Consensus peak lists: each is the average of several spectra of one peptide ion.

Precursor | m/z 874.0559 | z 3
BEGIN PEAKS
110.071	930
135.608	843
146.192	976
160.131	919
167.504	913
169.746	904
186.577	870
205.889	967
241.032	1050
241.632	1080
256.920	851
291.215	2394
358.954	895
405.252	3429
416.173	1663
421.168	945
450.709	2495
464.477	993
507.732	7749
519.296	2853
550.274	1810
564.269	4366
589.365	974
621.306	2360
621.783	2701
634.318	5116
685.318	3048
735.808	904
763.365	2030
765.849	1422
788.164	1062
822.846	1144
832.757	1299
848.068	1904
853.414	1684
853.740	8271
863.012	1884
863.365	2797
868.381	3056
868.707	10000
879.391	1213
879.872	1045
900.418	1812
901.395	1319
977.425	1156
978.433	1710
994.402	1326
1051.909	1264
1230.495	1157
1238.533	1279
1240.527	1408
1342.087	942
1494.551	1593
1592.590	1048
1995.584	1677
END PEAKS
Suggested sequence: (itraq4)-SSVTDEHNINQC(cam)NNNDDNNK(itraq4)
Confidence in the match: 99%
Molecular formula: C96[13C]6H162N34[15N]2O43S; Monoisotopic mass: 2619.1459 Da; Intensity explained: 42%; Residues whose order the peaks leave open: S1-T4, C12-N13, N15-N18
Assignments: 507.732 -> b8++; 634.318 -> b5; 564.269 -> b9++; 405.252 -> y2; 868.381 -> prec-NH3+++; 685.318 -> b11++; 519.296 -> b4; 863.365 -> y6; 450.709 -> b7++; 291.215 -> y1; 621.306 -> b10++; 763.365 -> b6; 900.418 -> b7; 879.391 -> b14++; 977.425 -> y7; 110.071 -> immonium H

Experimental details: Organism: Plasmodium falciparum. Fragmentation by HCD.